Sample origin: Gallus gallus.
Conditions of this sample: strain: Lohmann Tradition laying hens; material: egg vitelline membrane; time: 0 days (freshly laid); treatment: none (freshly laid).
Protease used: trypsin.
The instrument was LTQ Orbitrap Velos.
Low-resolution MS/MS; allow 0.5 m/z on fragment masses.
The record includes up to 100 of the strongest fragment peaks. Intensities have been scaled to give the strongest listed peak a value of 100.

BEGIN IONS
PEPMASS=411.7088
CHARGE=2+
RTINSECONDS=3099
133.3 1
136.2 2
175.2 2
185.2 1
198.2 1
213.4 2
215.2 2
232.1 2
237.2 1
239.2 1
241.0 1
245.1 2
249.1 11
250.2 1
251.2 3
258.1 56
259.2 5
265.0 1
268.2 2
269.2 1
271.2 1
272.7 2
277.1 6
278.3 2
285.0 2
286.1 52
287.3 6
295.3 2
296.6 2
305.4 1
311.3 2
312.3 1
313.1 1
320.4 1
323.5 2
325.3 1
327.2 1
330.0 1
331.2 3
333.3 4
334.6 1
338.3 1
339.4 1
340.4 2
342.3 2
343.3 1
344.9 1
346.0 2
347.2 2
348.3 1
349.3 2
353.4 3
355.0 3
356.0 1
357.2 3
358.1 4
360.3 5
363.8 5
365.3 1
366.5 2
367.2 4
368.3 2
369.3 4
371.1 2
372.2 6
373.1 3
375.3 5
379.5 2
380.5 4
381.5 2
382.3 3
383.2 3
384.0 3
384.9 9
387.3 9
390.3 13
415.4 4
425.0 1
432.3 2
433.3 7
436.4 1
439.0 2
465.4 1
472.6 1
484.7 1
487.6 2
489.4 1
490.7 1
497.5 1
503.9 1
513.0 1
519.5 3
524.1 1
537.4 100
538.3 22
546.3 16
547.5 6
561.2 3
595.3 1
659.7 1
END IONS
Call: [+57.0215]-DLFGTGR 45% / D[+57.0215]LFGTGR 40% / other 15%
The peaks do not settle the modification site.
Assignments for the leading candidate:
232.1 → y2
333.3 → y3
390.3 → y4
537.4 → y5
286.1 → b2
433.3 → b3
268.2 → b2-18
258.1 → a2
538.3 → y5+i